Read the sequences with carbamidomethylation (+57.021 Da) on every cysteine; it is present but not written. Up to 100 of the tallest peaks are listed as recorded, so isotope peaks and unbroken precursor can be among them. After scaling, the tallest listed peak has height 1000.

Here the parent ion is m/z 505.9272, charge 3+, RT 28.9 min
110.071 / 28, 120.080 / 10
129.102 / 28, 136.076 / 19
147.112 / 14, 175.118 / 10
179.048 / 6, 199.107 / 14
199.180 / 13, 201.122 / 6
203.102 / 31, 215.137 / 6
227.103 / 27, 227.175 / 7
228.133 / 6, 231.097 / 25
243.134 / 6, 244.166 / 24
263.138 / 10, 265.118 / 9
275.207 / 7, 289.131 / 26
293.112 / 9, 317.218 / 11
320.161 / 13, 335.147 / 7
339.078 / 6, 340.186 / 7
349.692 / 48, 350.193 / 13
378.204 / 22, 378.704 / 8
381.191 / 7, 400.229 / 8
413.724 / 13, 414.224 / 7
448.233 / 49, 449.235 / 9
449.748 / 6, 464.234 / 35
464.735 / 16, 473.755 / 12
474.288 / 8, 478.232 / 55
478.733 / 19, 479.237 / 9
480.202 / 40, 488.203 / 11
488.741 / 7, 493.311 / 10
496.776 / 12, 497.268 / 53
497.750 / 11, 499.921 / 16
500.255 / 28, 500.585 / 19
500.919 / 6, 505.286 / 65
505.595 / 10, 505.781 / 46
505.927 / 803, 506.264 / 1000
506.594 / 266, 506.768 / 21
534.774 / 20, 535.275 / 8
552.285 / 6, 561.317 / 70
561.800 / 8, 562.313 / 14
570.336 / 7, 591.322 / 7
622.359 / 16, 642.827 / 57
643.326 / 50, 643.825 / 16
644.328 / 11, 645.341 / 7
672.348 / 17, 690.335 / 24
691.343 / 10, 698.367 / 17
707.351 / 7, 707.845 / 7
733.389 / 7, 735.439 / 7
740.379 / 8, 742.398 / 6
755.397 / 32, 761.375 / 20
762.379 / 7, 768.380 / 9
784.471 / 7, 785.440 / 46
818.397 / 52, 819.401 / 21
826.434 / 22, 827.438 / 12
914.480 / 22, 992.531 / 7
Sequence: RCYPLAGHLLCR 0.99
Elemental formula: C65H106N22O16S2 | Calculated monoisotopic mass: 1514.7599 Da
Explained peaks: y1 175.12 | y2 335.15 | y3 448.23 | y4 561.32 | y5^2 349.69 | y6 755.40 | y6^2 378.20 | y7 826.43 | y7^2 413.72 | b3 480.20 | b4^2 289.13 | b5 690.34 | b6 761.38 | b6^2 381.19 | b7 818.40 | b8^2 478.23 | b9^2 534.77 | prec-H2O^3 499.92 | prec-NH3^3 500.26 | prec^3 505.93 | int(LL-CO) 199.18 | int(LL) 227.18 | Imm-H 110.07 | Imm-Y 136.08 | y5^2 isotope 350.19 | y6^2 isotope 378.70 | y7^2 isotope 414.22 | y3 isotope 449.24 | b8^2 isotope 478.73 | b8^2 2nd isotope 479.24 | prec-NH3^3 isotope 500.59 | prec-NH3^3 2nd isotope 500.92 | prec^3 isotope 506.26 | prec^3 2nd isotope 506.59 | b9^2 isotope 535.28 | b5 isotope 691.34 | b6 isotope 762.38 | b7 isotope 819.40 | y7 isotope 827.44

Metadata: Conditions of this sample: run type: standard. Method used for fragmentation: HCD. Source: synthetic peptides.